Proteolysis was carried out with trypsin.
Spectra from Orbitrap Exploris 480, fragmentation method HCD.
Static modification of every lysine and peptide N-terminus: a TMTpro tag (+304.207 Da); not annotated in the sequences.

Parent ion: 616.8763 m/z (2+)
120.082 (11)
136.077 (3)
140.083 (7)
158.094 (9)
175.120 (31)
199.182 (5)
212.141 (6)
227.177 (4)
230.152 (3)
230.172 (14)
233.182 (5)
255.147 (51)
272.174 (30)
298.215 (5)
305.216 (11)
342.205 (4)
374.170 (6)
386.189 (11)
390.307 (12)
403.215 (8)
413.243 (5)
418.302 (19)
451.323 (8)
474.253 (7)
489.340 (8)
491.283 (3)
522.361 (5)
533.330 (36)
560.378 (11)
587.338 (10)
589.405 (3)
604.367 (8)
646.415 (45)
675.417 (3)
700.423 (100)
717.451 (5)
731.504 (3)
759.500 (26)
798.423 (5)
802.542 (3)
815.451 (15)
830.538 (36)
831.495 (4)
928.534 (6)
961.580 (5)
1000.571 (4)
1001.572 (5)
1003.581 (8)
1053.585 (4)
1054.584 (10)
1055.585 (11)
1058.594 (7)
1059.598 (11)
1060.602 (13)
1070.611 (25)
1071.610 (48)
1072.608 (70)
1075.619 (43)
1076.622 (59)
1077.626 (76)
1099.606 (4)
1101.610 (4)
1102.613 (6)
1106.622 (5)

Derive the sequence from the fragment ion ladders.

The precursor is at m/z 616.8763, its charge is 2+, and its neutral mass is 1231.738 Da.

With water plus a proton (19.018) as the starting point, the y ladder from the C-terminus reads:
y1 175.120: +156.102 = R
y2 272.174: +97.054 = P
y3 403.215: +131.041 = M
y4 474.253: +71.038 = A
y5 587.338: +113.085 = L/I
y6 700.423: +113.085 = L/I
y7 815.451: +115.028 = D
What remains between the final y ion and the whole peptide (MH+)? 417.29 = L/I with the terminal +304.21

Start at 1.007 (a proton) and follow the b series from the N-terminus:
b1 418.302: +417.295 = L/I with the terminal +304.21
b2 533.330: +115.028 = D
b3 646.415: +113.085 = L/I
b4 759.500: +113.085 = L/I
b5 830.538: +71.038 = A
b6 961.580: +131.042 = M
What remains between the final b ion and the whole peptide (MH+, less water)? 253.15 = a gap that may be P + R (this step gives no order)

The match is the peptide LDILAMPR. Its calculated mass is 1231.728 Da. The masses do not tell L from I, so that choice is not read from the ladders.

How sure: almost certain, 99%
Assigned peaks:
y1-NH3: 158.094
y1: 175.120
internal IL-CO: 199.182
internal IL: 227.177
y2-NH3: 255.147
y2: 272.174
internal ILA: 298.215
cleaved tag: 305.216
y6-NH3++: 342.205
y3-NH3: 386.189
a1: 390.307
y3: 403.215
internal DILA: 413.243
b1: 418.302
y4: 474.253
b2: 533.330
y5: 587.338
b3: 646.415
y6: 700.423
a4: 731.504
b4: 759.500
y7-NH3: 798.423
a5: 802.542
y7: 815.451
b5: 830.538
b6: 961.580